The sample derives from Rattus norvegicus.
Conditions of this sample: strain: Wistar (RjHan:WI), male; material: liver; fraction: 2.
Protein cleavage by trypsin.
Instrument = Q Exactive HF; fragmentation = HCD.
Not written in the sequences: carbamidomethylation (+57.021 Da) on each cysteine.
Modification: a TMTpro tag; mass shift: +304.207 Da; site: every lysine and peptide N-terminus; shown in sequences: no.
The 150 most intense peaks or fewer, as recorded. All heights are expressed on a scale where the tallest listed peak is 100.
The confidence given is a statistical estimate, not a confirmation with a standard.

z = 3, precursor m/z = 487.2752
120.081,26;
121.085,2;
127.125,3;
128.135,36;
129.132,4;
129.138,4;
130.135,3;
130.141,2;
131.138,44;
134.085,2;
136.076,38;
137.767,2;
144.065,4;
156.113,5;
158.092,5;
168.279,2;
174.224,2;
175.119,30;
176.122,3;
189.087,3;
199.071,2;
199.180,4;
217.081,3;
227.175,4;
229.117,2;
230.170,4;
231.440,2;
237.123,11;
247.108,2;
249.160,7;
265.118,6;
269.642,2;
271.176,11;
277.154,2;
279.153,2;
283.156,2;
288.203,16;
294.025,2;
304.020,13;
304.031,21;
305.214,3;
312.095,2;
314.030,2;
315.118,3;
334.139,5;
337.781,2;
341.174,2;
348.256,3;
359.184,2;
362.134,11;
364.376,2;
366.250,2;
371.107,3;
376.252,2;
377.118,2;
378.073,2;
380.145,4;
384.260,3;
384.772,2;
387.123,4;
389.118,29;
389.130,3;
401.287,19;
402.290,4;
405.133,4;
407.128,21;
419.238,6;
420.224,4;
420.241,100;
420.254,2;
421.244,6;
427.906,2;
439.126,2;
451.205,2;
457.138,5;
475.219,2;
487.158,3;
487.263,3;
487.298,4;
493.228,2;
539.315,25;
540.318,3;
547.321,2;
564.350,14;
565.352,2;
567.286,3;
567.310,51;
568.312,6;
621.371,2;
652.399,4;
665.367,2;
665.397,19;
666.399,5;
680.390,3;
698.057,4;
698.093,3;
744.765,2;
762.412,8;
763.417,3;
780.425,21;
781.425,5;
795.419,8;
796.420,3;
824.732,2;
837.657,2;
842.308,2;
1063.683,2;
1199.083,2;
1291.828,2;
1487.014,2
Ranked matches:
- DFIDTYLLR (almost certain)
Mods: only the fixed ones | Molecular formula: C62[13C]7H107N13[15N]2O19 | Error: -0.4 ppm | Explained intensity: 73% | Bonds covered: 8 of 8
Annotation: y1 = 175.119, y2 = 288.203, y3 = 401.287, y4 = 564.350, y5 = 665.397, y6 = 780.425, b1 = 420.241, b2 = 567.310, b3 = 680.390, b4 = 795.419, y1-NH3 = 158.092, y2-NH3 = 271.176, y3-NH3 = 384.260, y4-NH3 = 547.321, y6-H2O = 762.412, a2 = 539.315, a3 = 652.399, int. DT-CO = 189.087, int. DT-H2O = 199.071, int. LL-CO = 199.180, int. DT = 217.081, int. LL = 227.175, int. ID = 229.117, int. TY-CO = 237.123, int. TY-H2O = 247.108, int. YL-CO = 249.160, int. TY = 265.118, int. YL = 277.154, int. DTY-H2O = 362.134, int. DTY = 380.145, int. IDTY = 493.228, imm F = 120.081, imm Y = 136.076, cleaved tag = 305.214, reporter = 127.125, reporter = 128.135, reporter = 129.132, reporter = 129.138, reporter = 130.135, reporter = 130.141, reporter = 131.138, imm F iso1 = 121.085, y1 iso1 = 176.122, y3 iso1 = 402.290, b1 iso1 = 421.244, a2 iso1 = 540.318, y4 iso1 = 565.352, b2 iso1 = 568.312, y5 iso1 = 666.399, y6-H2O iso1 = 763.417, y6 iso1 = 781.425, b4 iso1 = 796.420